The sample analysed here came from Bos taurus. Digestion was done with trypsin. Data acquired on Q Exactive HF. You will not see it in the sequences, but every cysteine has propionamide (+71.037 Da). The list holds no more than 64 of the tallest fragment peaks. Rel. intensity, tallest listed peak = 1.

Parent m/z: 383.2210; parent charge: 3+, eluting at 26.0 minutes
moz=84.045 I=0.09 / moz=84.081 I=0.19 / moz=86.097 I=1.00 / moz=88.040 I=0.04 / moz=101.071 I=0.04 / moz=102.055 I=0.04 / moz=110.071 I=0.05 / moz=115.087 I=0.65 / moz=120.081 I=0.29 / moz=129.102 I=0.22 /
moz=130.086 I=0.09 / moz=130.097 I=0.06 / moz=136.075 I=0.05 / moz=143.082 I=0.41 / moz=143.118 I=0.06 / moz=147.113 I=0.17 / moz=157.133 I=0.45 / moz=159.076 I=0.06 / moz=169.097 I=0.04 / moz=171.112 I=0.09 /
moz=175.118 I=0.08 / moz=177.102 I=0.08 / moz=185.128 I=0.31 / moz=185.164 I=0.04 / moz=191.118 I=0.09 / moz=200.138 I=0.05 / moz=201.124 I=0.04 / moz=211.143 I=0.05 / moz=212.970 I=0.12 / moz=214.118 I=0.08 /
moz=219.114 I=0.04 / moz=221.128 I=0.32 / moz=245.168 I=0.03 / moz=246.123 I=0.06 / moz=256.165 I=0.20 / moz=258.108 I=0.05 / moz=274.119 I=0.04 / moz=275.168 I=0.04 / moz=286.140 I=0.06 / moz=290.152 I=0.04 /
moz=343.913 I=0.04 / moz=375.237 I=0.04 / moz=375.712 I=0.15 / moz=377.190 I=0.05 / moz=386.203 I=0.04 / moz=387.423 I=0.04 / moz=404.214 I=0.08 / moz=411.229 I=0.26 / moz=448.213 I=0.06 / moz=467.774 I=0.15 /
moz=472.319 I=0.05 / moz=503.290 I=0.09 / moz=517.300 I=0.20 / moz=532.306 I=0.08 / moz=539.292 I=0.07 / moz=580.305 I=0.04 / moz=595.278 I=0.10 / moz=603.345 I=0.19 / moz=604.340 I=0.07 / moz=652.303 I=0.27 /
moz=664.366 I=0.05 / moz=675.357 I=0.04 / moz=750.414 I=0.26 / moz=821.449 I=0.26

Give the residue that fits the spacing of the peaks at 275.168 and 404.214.
Here the gap is 129.046, a match for glutamate (E) with its residue mass of 129.043.

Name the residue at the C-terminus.
K, that is, lysine.

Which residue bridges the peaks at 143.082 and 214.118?
The residue matching the gap of 71.036 is alanine (A), residue mass 71.037.

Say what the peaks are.
84.05 is Imm-E-H2O, 84.08 is Imm-K-NH3, 86.10 is Imm-L/I, 102.06 is Imm-E, 115.09 is a2, 120.08 is Imm-F, 129.10 is y1-H2O, 130.09 is y1-NH3, 143.08 is b2, 147.11 is y1, 157.13 is int AL-CO, 185.13 is int AL, 191.12 is int AF-CO, 200.14 is y2-H2O, 201.12 is y2-NH3, 214.12 is b3, 219.11 is int AF, 256.17 is int AAL, 258.11 is int EGA, 275.17 is y3, 290.15 is int AFA, 375.71 is y7++, 386.20 is y4-H2O, 404.21 is y4, 411.23 is y8++, 467.77 is y9++, 503.29 is y10++, 532.31 is y5, 603.35 is y6, 750.41 is y7, 821.45 is y8

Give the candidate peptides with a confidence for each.
#1 AAALAFAKEGAK (99%)